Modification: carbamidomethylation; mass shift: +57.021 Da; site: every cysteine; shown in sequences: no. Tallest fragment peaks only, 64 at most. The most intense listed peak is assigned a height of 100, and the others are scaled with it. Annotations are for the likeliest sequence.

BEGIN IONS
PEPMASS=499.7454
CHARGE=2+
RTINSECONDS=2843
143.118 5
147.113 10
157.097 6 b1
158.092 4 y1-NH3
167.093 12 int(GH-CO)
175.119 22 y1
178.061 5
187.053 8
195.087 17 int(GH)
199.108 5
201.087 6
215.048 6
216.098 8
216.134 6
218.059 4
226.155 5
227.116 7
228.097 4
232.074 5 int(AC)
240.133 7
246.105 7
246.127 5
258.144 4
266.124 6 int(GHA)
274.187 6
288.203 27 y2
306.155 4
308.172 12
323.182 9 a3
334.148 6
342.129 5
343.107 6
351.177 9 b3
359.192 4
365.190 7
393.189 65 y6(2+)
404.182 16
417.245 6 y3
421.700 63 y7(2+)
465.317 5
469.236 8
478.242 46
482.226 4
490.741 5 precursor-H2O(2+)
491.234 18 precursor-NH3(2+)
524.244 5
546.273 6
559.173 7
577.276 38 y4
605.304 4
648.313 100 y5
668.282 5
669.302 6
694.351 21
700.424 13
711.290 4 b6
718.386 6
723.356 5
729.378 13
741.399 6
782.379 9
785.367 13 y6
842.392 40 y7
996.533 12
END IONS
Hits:
1) [+43.0058]-IGHACELR	near certain, 99%
PTMs: carbamylation on the N-terminus | Monoisotopic mass: 997.4763 Da | Mass error: -0.1 ppm | Share of listed intensity explained: 57% | Protein match: Serine/threonine-protein kinase 17B (STK17B, O94768) | Residues: 186-193 | Protein's organism: Homo sapiens

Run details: The sample derives from Homo sapiens. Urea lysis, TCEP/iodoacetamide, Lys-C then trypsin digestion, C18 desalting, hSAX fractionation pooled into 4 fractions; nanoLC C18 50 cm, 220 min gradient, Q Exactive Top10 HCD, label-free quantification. The sample: strain: NB4; material: cells; medium: RPMI-1640; method: label-free nanoLC-MS/MS, Q Exactive, Top10 HCD. Peptides were produced with trypsin as the protease. These are HCD spectra.